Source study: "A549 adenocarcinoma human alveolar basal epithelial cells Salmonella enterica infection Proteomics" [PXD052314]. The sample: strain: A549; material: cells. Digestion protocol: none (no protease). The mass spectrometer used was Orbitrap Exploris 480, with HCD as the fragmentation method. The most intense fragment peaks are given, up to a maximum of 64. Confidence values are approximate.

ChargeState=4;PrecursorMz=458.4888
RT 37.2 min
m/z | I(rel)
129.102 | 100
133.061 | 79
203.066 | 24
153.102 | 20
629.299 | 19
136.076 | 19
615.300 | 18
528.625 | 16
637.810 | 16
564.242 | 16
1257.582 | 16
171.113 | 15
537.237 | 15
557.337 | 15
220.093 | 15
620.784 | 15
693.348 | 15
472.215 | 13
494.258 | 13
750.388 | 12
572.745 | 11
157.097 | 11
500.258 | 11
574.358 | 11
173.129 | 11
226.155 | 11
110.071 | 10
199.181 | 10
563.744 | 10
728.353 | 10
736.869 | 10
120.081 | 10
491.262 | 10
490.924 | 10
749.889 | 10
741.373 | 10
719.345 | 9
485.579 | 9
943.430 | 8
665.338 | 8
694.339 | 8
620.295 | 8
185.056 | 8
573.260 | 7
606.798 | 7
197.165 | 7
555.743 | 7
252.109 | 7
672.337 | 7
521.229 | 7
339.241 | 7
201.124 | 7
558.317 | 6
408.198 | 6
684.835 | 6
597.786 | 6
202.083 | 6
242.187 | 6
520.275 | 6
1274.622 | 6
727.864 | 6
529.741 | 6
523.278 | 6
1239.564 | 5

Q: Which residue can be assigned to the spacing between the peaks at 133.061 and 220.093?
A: Gap of 87.032 observed, consistent with residue mass 87.032 for serine (S).

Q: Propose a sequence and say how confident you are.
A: GVNHEKYDNSLKIISN (confident, 99%)

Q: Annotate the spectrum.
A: y1 (133.06) | y2 (220.09) | y5 (574.36) | b2 (157.10) | b4 (408.20) | b5 (537.24) | b6 (665.34) | b8 (943.43) | b8(2+) (472.22) | b10(2+) (572.75) | b11 (1257.58) | b11(2+) (629.30) | b12(2+) (693.35) | b13(2+) (749.89) | b13(3+) (500.26) | y2-18 (202.08) | y2-17 (203.07) | y5-17 (557.34) | b10-18(2+) (563.74) | b10-17(2+) (564.24) | b11-18 (1239.56) | b11-18(2+) (620.30) | b11-17(2+) (620.78) | b12-17(2+) (684.84) | b13-17(2+) (741.37) | a2 (129.10) | int. SL-28 (173.13) | int. SL (201.12) | int. LK (242.19) | int. NH (252.11) | imm. H (110.07) | imm. Y (136.08) | b13(2+) M+1 (750.39)